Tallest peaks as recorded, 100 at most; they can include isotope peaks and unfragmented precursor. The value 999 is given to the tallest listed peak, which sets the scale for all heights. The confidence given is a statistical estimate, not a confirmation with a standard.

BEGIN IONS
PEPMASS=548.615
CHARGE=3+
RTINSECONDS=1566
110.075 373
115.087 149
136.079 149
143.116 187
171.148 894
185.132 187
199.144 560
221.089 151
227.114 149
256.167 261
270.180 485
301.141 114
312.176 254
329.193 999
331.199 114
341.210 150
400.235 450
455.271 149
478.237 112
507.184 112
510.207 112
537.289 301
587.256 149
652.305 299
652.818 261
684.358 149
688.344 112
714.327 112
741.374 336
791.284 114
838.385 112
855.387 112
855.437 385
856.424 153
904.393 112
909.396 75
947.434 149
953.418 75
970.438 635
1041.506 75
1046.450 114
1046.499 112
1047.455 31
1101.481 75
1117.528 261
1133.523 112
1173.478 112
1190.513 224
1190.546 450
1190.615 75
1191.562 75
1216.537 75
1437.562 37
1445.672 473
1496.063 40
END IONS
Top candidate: VVAALGYDNGFHAPGR
Confidence: 99%
Theoretical neutral mass: 1642.8216 Da
Share of listed intensity explained: 59%
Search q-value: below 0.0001
Order not fixed by the main ion series: P14-R16
Ion assignments:
329.193,y3
171.148,a2
970.438,y9
199.144,b2
270.180,b3
1445.672,y14
1190.546,y11
400.235,y4
855.437,y8
741.374,y7
537.289,y5
652.305,y12(2+)
256.167,AAL internal
587.256,y11-17(2+)
684.358,y6
838.385,y8-17
1133.523,y10
953.418,y9-17

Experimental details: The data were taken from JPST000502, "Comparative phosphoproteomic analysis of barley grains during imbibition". The sample: organism: Hordeum vulgare; strain: Golden Promise; material: embryo; extract: phosphopeptide enrichment (HAMMOC, titania). Enzyme used for proteolysis: trypsin. The measurements were made on TripleTOF 5600.